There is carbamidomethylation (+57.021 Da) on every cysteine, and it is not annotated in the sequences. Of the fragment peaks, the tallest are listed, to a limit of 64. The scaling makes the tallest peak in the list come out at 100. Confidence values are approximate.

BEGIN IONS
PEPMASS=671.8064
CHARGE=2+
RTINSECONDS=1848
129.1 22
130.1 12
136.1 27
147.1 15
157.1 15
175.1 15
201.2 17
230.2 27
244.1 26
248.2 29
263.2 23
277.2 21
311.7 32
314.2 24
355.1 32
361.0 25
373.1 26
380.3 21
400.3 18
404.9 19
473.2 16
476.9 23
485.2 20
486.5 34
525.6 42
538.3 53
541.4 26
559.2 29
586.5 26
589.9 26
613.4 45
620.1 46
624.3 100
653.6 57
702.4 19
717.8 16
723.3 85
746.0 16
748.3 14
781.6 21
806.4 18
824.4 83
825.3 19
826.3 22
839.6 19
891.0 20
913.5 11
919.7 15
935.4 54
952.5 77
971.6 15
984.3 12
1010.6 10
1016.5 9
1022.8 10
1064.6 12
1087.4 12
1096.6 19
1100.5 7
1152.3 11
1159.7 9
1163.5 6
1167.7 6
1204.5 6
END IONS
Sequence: [+42.0106]-GGSM[+15.9949]QTVSSQFR
Probability: 80%
Precursor neutral mass: 1341.598 Da
Matched peaks: a2 = 129.1; b2 or y1-H2O = 157.1; y1 = 175.1; b3 = 244.1; b4-H2O = 373.1; y8^2+ = 476.9; y11-H2O^2+ = 613.4; b6 = 620.1; y5 = 624.3; y6 = 723.3; b8 = 806.4; y7 = 824.4; y7 isotope = 825.3; y8 = 952.5

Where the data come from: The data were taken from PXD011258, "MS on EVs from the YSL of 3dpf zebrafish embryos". Species: Danio rerio. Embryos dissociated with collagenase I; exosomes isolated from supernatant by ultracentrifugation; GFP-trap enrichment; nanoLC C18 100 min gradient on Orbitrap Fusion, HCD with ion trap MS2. Digest: trypsin. The mass spectrometer used was LTQ Orbitrap, with HCD as the fragmentation method. Low-resolution MS/MS; allow 0.5 m/z on fragment masses.